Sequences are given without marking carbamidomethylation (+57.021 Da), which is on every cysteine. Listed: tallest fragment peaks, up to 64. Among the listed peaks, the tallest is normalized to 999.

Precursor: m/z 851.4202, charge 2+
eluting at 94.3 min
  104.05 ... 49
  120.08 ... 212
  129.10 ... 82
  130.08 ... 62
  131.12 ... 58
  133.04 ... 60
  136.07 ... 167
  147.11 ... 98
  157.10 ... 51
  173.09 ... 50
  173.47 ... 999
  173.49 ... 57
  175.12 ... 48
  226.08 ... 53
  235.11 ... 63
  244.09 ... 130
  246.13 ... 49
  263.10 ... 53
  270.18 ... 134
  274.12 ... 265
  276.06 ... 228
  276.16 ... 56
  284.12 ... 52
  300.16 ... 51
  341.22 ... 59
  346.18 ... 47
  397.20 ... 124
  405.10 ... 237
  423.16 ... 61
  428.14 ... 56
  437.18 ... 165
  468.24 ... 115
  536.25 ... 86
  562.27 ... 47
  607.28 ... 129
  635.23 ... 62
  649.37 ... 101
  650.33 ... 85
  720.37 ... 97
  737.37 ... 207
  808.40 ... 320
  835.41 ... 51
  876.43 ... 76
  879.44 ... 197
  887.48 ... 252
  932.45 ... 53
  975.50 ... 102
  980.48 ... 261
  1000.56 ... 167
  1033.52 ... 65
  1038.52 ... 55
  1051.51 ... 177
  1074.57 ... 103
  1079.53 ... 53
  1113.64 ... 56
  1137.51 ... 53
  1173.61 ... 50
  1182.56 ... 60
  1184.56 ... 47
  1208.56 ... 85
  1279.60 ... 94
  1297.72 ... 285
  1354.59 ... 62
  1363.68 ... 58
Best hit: CDEPSLLGNVLDEIK
ID confidence: 90%
PTMs: only the fixed ones
Elemental formula: C72H120N18O27S
Monoisotopic mass: 1700.8291 Da
Backbone bonds with an ion: 6 of 14
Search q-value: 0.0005
Precursor neutral mass: 1700.826 Da
Residues whose order the peaks leave open: C1-D2, P4-S5, G8-I14
Peak labels: y1-H2O (129.10) | y1-NH3 (130.08) | a1 (133.04) | y1 (147.11) | b2 (276.06) | b3 (405.10) | y12++ (649.37) | y8 (887.48) | y9 (1000.56) | y10 (1113.64) | y12 (1297.72)

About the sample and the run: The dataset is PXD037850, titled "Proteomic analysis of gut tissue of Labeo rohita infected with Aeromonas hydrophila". The biological material was derived from Labeo rohita. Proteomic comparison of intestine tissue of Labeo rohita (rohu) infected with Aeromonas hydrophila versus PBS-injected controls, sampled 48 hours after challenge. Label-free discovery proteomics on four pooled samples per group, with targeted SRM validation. Conditions of this sample: material: intestine tissue; treatment: vehicle (PBS injection); time: 48 hours post infection. Cleavage enzyme: trypsin. Which instrument and fragmentation? Orbitrap Fusion and HCD.